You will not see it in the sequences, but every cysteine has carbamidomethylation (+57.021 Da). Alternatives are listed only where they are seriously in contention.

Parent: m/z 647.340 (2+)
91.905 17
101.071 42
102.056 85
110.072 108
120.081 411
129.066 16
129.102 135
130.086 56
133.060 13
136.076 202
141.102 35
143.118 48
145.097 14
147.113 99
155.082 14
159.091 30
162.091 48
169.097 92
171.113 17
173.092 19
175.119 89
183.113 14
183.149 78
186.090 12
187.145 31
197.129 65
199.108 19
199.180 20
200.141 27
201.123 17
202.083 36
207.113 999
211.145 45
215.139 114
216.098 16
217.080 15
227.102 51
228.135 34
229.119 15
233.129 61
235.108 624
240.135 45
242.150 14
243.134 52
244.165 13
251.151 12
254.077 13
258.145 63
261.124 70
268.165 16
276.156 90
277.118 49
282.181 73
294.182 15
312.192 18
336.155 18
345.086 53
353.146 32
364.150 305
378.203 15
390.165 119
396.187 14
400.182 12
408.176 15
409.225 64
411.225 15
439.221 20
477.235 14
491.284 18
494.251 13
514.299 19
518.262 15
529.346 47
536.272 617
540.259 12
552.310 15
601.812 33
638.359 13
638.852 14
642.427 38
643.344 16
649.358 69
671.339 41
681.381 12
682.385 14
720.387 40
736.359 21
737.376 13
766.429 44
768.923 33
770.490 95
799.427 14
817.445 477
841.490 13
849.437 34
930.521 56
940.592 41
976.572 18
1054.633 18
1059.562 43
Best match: SFELPALPYEK, probability 99%
Mods: none
Elemental formula: C62H92N12O18
Calculated monoisotopic mass: 1292.6653 Da
Intensity explained: 76%
Backbone bonds with an ion: 9 of 10
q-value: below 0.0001
Residues the ladder does not order: S1-F2
Assignments: y1 (147.11), y2 (276.16), y3 (439.22), y4 (536.27), y5 (649.36), y6 (720.39), y7 (817.45), y7(2+) (409.23), y8 (930.52), y9 (1059.56), b2 (235.11), b3 (364.15), b4 (477.24), y1-H2O (129.10), y1-NH3 (130.09), y2-H2O (258.15), y4-H2O (518.26), y7-H2O (799.43), a2 (207.11), a3 (336.16), internal PA-CO (141.10), internal PA (169.10), internal LP-CO (183.15), internal LP (211.15), internal EL-CO (215.14), internal PY-CO (233.13), internal EL (243.13), internal PY (261.12), internal FE (277.12), internal LPA (282.18), internal PYE (390.17), internal ELPA (411.23), internal PALPYE (671.34), Imm-E (102.06), Imm-F (120.08), Imm-Y (136.08)

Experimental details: The protease used was trypsin. Which instrument and fragmentation? Q Exactive HF and HCD.